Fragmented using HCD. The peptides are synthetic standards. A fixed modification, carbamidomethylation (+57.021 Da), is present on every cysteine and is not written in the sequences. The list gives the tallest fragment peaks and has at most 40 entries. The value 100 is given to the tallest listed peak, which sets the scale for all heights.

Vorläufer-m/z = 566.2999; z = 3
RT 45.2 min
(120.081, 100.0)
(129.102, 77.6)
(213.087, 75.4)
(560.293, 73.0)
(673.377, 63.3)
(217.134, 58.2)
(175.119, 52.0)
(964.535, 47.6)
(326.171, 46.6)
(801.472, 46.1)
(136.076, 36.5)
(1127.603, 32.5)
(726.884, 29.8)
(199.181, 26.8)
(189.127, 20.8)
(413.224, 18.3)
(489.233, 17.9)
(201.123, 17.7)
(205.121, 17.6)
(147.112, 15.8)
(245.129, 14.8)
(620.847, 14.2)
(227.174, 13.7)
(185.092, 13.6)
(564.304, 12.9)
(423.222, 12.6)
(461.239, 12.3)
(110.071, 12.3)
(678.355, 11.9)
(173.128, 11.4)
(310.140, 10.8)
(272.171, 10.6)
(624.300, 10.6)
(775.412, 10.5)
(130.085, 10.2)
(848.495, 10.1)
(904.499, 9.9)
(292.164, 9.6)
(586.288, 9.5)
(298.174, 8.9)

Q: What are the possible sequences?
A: FPPDIYYKIFTHR (99%)

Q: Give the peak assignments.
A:
ion	m/z
imm H	110.07
imm F	120.08
imm Y	136.08
y1	175.12
internal PD-28	185.09
internal PD	213.09
a2	217.13
b2	245.13
internal YK	292.16
internal PPD	310.14
internal PDI	326.17
y3	413.22
internal PPDI	423.22
internal PDIY	489.23
y4	560.29
y8(2+)	564.30
internal PPDIY	586.29
y9(2+)	620.85
y5	673.38
y10(2+)	678.36
y11(2+)	726.88
y12(2+)	775.41
y6	801.47
y7	964.54
y8	1127.60

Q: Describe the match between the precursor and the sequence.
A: Calculated m/z 566.2997 implies an error of +0.3 ppm.